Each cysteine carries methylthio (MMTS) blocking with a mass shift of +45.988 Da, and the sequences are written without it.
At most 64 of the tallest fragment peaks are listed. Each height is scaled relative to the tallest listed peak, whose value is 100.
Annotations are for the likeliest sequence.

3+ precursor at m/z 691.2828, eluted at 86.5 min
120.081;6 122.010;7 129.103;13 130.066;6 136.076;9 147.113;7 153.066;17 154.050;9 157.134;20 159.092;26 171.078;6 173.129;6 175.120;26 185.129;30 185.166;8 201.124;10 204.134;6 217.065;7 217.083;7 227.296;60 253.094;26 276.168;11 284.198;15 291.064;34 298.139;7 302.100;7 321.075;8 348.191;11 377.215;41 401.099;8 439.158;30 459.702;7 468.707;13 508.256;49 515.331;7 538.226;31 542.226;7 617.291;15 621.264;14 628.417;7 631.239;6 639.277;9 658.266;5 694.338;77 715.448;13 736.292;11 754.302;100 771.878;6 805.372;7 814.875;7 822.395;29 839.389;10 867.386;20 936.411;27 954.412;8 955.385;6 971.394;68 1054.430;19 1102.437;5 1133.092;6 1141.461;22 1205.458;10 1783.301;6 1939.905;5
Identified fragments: 175.120 y1 | 276.168 y2 | 377.215 y3 | 508.256 y4 | 694.338 y5 | 822.395 y6 | 971.394 y7 | 1205.458 y9 | 253.094 b2 | 439.158 b4 | 538.226 b5 | 639.277 b6 | 754.302 b7 | 867.386 b8 | 954.412 b9 | 805.372 y6-NH3 | 1054.430 y8-CH4SO | 1141.461 y9-CH4SO | 621.264 b6-H2O | 736.292 b7-H2O | 936.411 b9-H2O | 468.707 b9-H2O^2 | 542.226 b10-H2O^2 | 839.389 a8 | 173.129 VT-CO internal | 201.124 VT internal | 217.083 TD internal | 302.100 DGE internal | 159.092 W immonium
First choice: HDGEVTDLSM[+15.9949]CQWMTTR, very strong, 99%
Precursor mass error: -0.1 ppm
Bond coverage: 14 of 16
Precursor neutral mass: 2070.827 Da
Order taken from the database: H1-D2, G3-E4

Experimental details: Biological source: Arabidopsis thaliana. Recorded for this sample: strain: Col-0; material: seedlings, 7-day-old; extract: streptavidin pull-down of biotinylated proteins, on-bead trypsin digest. Digested with trypsin. Mass spectrometer: Orbitrap Exploris 480. Fragmentation method: HCD.